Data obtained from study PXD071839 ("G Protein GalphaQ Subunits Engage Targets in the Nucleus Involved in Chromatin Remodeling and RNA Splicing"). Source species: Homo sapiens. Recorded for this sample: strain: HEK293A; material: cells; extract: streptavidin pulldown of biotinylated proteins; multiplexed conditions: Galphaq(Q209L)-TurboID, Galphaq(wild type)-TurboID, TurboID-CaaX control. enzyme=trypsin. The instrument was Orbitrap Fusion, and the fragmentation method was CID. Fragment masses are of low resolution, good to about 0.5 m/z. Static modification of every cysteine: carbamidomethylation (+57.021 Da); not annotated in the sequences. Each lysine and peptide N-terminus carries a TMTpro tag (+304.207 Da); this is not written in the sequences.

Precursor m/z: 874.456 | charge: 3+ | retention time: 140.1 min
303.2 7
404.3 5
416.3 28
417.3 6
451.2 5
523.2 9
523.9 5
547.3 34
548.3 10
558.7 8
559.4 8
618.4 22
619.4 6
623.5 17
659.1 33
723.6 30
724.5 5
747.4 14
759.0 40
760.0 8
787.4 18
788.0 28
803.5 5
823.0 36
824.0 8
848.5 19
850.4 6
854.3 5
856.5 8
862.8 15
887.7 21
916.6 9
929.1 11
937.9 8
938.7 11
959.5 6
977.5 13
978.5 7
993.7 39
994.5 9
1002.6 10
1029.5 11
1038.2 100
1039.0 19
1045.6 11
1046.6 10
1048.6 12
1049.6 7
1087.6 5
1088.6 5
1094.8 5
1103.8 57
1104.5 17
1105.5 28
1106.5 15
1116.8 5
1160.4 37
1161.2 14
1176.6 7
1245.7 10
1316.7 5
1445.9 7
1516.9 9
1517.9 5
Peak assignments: 303.2 = y2, 416.3 = y3, 547.3 = y4, 618.4 = y5, 747.4 = y6, 848.5 = y7, 977.5 = y8, 1048.6 = y9, 1105.5 = y10, 1176.6 = y11, 404.3 = b1, 803.5 = b5, 916.6 = b6, 1045.6 = b7, 1116.8 = b8, 1245.7 = b9, 623.5 = b9++, 1316.7 = b10, 659.1 = b10++, 1445.9 = b11, 723.6 = b11++, 1516.9 = b12, 759.0 = b12++, 787.4 = b13++, 823.0 = b14++, 887.7 = b15++, 937.9 = b16++, 1002.6 = b17++, 1038.2 = b18++, 1103.8 = b19++, 1160.4 = b20++, 959.5 = y8-H2O, 1087.6 = y10-H2O, 929.1 = b16-H2O++, 993.7 = b17-H2O++, 417.3 = y3 M+1, 548.3 = y4 M+1, 619.4 = y5 M+1, 978.5 = y8 M+1, 1049.6 = y9 M+1, 1106.5 = y10 M+1, 1517.9 = b12 M+1
Shortlist:
1. VSLQALEAEAEAGAETEAMLQR | 0.99
Theoretical neutral mass: 2620.3339 Da
Bonds covered: 17 of 21
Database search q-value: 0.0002
Source protein: NHS-like protein 3 (NHSL3, Q9P206)
Position in protein: 214-235
Order not shown by the fragments: S2-A5, Q21-R22